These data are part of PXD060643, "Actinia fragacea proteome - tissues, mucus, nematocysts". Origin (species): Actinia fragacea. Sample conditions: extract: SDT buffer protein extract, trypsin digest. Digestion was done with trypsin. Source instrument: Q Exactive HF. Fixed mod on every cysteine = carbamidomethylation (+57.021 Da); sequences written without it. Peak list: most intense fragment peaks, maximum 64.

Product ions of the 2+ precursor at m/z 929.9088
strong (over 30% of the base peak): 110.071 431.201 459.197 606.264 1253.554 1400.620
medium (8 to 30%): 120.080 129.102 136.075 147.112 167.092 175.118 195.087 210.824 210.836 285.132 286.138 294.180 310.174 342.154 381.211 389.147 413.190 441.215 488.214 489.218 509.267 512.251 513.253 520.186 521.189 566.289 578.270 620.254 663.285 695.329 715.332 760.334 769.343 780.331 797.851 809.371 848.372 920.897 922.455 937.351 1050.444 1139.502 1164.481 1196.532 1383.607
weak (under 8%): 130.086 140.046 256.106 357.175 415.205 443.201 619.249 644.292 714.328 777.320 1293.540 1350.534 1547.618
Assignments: {"y1": 147.11, "y2": 294.18, "y3": 381.21, "y4": 509.27, "y5": 566.29, "y6": 695.33, "y7": 809.37, "y8": 922.46, "y10": 1139.50, "y11": 1196.53, "y12": 1253.55, "y13": 1400.62, "y14^2": 769.34, "y15^2": 797.85, "y16^2": 848.37, "b4": 459.20, "b5": 606.26, "b6": 663.29, "b8": 777.32, "b9": 937.35, "b10": 1050.44, "b11": 1164.48, "b12": 1293.54, "b13": 1350.53, "y1-18": 129.10, "y1-17": 130.09, "y13-17": 1383.61, "y14-18^2": 760.33, "b15-18": 1547.62, "a4": 431.20, "a5": 578.27, "precursor-18^2": 920.90, "internal GH-28": 167.09, "internal GH": 195.09, "internal HF": 285.13, "internal GHF": 342.15, "internal INE": 357.18, "internal TGHF": 443.20, "imm H": 110.07, "imm F": 120.08, "imm Y": 136.08}
Leading candidate: YTGHFGGGCINEGQSFK
Est. probability: 0.99
Calculated monoisotopic mass: 1857.8104 Da | Matched intensity: 75% | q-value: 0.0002 | Termini: one end was not made by the enzyme